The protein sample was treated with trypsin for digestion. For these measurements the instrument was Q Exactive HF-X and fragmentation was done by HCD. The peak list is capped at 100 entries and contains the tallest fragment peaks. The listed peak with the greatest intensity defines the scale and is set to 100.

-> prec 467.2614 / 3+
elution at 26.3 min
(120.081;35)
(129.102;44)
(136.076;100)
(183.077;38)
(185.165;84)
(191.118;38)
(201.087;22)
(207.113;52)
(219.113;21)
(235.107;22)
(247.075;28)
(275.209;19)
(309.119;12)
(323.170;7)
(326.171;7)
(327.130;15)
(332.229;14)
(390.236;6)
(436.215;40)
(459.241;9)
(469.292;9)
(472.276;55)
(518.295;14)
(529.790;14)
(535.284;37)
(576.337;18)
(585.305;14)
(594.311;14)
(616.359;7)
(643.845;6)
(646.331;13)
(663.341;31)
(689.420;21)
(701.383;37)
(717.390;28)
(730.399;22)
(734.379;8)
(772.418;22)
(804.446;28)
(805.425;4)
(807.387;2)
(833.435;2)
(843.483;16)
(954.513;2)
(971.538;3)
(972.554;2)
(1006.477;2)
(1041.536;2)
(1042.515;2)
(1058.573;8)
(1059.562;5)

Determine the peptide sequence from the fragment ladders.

Converting the precursor at m/z 467.2614 (3+) to neutral mass gives 1398.762 Da.

The y-ion series, read from the C-terminus, with a start of 19.018 (water plus a proton):
y2 275.209: +256.191 = perhaps K + K
y3 332.229: +57.020 = G
y4 469.292: +137.063 = H
y5 616.359: +147.067 = F
y6 730.399: +114.040 = N
y7 843.483: +113.084 = L/I
y8 971.538: +128.055 = Q
y9 1058.573: +87.035 = S
From the last y ion up to MH+: 341.20 = unidentified residues

These singly charged ions give only part of the sequence: [341.20]SQLNFHG[256.191]. Leu and Ile weigh the same, so both are written L.

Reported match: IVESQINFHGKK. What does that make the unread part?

341.20 Da is IVE, whose residues add up to 341.195.
256.191 Da is KK, whose residues add up to 256.190.
Total: 1398.762 Da calculated, 1398.762 Da from the precursor.

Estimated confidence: 0.99
Matched peaks: [(120.081, "F immonium"), (129.102, "y1-H2O"), (185.165, "a2"), (275.209, "y2"), (332.229, "y3"), (469.292, "y4"), (529.790, "y9^2"), (585.305, "y10-H2O^2"), (594.311, "y10^2"), (616.359, "y5"), (643.845, "y11^2"), (730.399, "y6"), (843.483, "y7"), (954.513, "y8-NH3"), (971.538, "y8"), (1058.573, "y9")]